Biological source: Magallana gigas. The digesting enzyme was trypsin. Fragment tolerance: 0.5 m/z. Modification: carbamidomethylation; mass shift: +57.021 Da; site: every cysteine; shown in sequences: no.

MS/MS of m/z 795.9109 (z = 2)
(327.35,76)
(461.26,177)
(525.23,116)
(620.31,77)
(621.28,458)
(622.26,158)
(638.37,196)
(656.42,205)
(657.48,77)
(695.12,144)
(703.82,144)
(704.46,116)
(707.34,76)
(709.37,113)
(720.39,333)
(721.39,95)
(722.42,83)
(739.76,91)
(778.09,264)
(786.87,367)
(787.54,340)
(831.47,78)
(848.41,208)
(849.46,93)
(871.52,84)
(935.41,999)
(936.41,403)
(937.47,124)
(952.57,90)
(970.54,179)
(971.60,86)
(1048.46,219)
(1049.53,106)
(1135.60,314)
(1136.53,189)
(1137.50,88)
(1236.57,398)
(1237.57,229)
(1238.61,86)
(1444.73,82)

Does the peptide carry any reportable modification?
The answer is no.

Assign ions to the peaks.
461.26 is y4, 621.28 is y5 +C, 720.39 is y6 +V, 848.41 is y7 +Q, 935.41 is y8 +S, 1048.46 is y9 +L, 1135.60 is y10 +S, 1236.57 is y11 +T, 703.82 is y13^2+ +GL, 656.42 is b7, 871.52 is b9 +SQ, 970.54 is b10 +V, 1444.73 is b14, 831.47 is y7-17, 638.37 is b7-18, 952.57 is b10-18, 327.35 is a4, 525.23 is b6-18 or y9^2+, 786.87 is precursor-18^2+, 622.26 is y5 13C, 657.48 is b7 13C, 721.39 is y6 13C, 849.46 is y7 13C, 936.41 is y8 13C, 971.60 is b10 13C, 1049.53 is y9 13C, 1136.53 is y10 13C, 1237.57 is y11 13C

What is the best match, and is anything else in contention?
IAGLTSLSQVCDQAK
Probability: 99%

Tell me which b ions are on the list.
b7, b9, b10 and b14.

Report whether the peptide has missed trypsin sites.
Count: 0.

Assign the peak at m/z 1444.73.
The ion at m/z 1444.73 is b14, corresponding to the first 14 residues (IAGLTSLSQVCDQA), charge 1+.

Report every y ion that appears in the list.
y4, y5, y6, y7, y8, y9, y10, y11 and y13.